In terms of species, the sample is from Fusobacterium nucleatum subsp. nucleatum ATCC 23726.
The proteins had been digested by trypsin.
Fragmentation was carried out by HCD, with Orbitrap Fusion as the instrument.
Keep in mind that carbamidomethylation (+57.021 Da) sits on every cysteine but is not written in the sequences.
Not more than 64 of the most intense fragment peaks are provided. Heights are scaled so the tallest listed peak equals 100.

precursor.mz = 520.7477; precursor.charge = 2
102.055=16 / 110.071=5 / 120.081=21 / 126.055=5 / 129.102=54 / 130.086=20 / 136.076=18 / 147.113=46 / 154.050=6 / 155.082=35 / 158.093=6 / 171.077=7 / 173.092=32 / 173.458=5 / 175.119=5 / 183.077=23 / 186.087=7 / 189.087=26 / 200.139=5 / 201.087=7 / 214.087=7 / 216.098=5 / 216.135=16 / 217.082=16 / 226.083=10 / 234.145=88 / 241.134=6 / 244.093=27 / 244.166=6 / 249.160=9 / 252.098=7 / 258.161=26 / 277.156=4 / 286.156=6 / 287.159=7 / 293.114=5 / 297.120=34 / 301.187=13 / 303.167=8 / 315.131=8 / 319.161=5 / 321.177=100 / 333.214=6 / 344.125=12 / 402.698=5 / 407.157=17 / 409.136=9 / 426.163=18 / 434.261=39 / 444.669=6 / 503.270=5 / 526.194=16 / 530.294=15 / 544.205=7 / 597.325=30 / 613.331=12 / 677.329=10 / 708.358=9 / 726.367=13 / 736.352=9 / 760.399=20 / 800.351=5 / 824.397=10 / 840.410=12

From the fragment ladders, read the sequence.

Converting the precursor at m/z 520.7477 (2+) to neutral mass gives 1039.481 Da.

y-ion series, C-terminus onward, starting at 19.018 (water plus a proton):
y1 147.113: +128.095 = K
y2 234.145: +87.032 = S
y3 321.177: +87.032 = S
y4 434.261: +113.084 = L/I
y5 597.325: +163.064 = Y
y6 726.367: +129.042 = E
y7 840.410: +114.043 = N
Step from the last y ion to MH+: 200.08 = perhaps A + E (order unknown)

b series (read from the N-terminus; start 1.007, a proton):
b2 201.087: +200.080 = perhaps A + E (order unknown)
b3 315.131: +114.044 = N

The steps fix <gap 200.080>NEYLSSK, where a mass stands for residues that they leave open. Read L as L or I.

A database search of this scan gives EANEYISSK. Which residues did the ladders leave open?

200.080 = EA (calculated 200.080)
Calculated mass 1039.482 Da; observed 1039.481 Da.

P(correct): 0.99
Annotated peaks: 147.113 y1 +K, 234.145 y2 +S, 321.177 y3 +S, 434.261 y4 +I, 597.325 y5 +Y, 726.367 y6 +E, 840.410 y7 +N, 201.087 b2 +EA, 315.131 b3 +N, 129.102 y1-H2O, 130.086 y1-NH3, 216.135 y2-H2O, 303.167 y3-H2O, 708.358 y6-H2O, 183.077 b2-H2O, 297.120 b3-H2O, 426.163 b4-H2O, 102.055 a1, 173.092 a2, 158.093 internal AN-CO, 186.087 internal AN, 216.098 internal NE-CO, 226.083 internal NE-H2O, 244.093 internal NE, 249.160 internal YI-CO, 277.156 internal YI, 293.114 internal EY, 407.157 internal NEY, 136.076 Y immonium
Likely co-fragmented peptide: SEFM[+15.9949]TQGPK (2+), giving 217.082 b2, 244.166 y2, 301.187 y3, 530.294 y5, 677.329 y6, 824.397 y7